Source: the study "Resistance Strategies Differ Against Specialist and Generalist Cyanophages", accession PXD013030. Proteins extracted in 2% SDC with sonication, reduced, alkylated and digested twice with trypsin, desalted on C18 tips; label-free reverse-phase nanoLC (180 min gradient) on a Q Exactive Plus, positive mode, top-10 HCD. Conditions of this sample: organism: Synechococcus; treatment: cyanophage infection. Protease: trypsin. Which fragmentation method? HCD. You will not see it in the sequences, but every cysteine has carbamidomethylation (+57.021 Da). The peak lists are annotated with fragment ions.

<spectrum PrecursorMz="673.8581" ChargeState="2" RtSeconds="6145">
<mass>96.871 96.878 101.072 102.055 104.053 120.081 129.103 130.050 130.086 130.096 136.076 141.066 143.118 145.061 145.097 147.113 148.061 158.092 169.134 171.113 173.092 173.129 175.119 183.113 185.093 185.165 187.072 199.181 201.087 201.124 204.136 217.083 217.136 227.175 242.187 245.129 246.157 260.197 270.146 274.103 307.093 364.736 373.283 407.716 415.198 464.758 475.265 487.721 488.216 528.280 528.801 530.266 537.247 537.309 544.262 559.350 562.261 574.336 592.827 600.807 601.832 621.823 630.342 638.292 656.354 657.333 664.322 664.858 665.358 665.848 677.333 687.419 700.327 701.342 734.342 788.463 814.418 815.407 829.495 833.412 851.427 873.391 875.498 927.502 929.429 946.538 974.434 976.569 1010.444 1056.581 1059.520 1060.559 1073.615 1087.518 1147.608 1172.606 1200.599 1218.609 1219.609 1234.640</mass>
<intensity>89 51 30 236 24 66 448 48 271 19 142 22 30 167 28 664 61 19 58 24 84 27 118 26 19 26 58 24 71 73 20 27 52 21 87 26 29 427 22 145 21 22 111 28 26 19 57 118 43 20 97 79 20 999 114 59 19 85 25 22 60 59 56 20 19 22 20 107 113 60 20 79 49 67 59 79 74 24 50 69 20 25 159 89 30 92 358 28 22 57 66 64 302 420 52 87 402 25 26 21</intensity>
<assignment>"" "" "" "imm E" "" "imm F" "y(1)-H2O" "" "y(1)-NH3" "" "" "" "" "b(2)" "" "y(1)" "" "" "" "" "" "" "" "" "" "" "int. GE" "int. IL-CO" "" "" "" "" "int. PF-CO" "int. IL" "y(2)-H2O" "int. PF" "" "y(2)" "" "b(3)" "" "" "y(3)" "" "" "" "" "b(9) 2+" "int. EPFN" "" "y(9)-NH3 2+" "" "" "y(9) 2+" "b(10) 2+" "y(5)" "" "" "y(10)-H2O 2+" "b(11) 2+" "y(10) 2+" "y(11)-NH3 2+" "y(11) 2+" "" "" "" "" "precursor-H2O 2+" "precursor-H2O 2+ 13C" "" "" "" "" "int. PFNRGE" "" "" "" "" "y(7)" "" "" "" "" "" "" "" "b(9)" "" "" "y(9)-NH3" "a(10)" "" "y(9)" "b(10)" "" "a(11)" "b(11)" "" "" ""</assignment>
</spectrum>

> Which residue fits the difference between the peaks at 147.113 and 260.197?
Observed 113.084, residue mass 113.084, matched to leucine or isoleucine (L/I).

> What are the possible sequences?
SGEPFNRGEILK, high
Apparently also in the isolation window: ISSNASTIVASAAR (2+, m/z 674.37): y(1) 175.119, b(2) 201.124, y(2) 246.157, y(5) 475.265, y(7) 687.419, y(8) 788.463, y(9) 875.498, y(10) 946.538, y(12) 1147.608, y(13) 1234.640